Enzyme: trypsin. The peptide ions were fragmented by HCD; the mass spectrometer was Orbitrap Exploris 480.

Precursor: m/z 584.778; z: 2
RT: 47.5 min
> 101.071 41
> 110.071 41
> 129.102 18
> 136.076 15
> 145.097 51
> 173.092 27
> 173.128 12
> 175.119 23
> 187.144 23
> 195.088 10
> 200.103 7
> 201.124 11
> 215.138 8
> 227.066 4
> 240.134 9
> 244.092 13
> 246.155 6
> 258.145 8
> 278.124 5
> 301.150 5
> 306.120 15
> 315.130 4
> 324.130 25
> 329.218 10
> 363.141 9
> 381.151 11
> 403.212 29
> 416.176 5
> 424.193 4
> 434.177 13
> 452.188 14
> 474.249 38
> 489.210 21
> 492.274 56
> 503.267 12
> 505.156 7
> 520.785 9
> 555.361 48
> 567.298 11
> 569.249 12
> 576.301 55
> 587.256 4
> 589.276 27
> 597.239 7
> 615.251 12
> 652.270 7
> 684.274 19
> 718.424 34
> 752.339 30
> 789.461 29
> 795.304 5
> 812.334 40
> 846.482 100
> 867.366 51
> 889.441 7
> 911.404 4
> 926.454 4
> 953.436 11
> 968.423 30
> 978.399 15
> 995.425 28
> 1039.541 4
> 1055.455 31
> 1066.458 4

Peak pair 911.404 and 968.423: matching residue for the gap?
The two peaks differ by 57.019; this matches glycine (G), residue mass 57.021.

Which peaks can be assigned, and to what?
175.12: y1 +R | 246.16: y2 +A | 569.25: y4 +C(+57.02)Y | 684.27: y5 +D | 812.33: y6 +Q | 911.40: y7 +V | 968.42: y8 +G | 1055.46: y9 +S | 201.12: b2 +IS | 258.15: b3 +G | 795.30: y6-NH3 | 240.13: b3-H2O | 173.13: a2 | 101.07: imm(Q) | 136.08: imm(Y)

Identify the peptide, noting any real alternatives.
  ISGVQDC(+57.02)YAR 0.99
Probably mixed in: TAQDYDAPMR/2 at m/z 584.26, with 173.09: b2 | 301.15: b3 | 403.21: y3 | 416.18: b4 | 474.25: y4 | 589.28: y5 | 752.34: y6 | 867.37: y7 | 995.43: y8 | 1066.46: y9